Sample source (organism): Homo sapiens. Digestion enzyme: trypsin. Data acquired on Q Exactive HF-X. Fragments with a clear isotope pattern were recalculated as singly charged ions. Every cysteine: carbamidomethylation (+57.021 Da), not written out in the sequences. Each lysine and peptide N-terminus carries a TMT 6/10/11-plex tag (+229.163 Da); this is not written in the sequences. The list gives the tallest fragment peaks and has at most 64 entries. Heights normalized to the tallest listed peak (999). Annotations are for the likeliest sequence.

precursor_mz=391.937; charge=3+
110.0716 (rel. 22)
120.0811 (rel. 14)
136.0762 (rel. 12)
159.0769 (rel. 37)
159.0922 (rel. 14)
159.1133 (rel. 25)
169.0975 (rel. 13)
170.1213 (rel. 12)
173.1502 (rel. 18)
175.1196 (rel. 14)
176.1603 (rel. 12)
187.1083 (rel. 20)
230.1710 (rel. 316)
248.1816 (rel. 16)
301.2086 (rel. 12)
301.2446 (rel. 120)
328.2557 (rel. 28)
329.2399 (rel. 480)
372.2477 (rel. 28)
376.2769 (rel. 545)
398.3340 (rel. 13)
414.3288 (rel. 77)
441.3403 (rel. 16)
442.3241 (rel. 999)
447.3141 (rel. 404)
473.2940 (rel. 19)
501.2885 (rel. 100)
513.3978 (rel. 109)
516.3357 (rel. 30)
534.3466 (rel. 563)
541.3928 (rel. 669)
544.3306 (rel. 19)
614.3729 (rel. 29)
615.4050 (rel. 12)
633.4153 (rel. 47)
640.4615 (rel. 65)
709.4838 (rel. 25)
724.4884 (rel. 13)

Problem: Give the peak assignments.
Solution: 159.0769 [SA internal], 159.1133 [VS-CO internal], 169.0975 [VS-H2O internal], 187.1083 [VS internal], 230.1710 [intact tag], 301.2446 [a1], 329.2399 [b1], 376.2769 [y1], 414.3288 [a2], 442.3241 [b2], 447.3141 [y2], 513.3978 [a3], 516.3357 [y3-H2O], 534.3466 [y3], 541.3928 [b3], 615.4050 [y4-H2O], 633.4153 [y4], 640.4615 [b4], 709.4838 [b5-H2O]

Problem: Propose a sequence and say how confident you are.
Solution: VLVVSAK
Match confidence: confident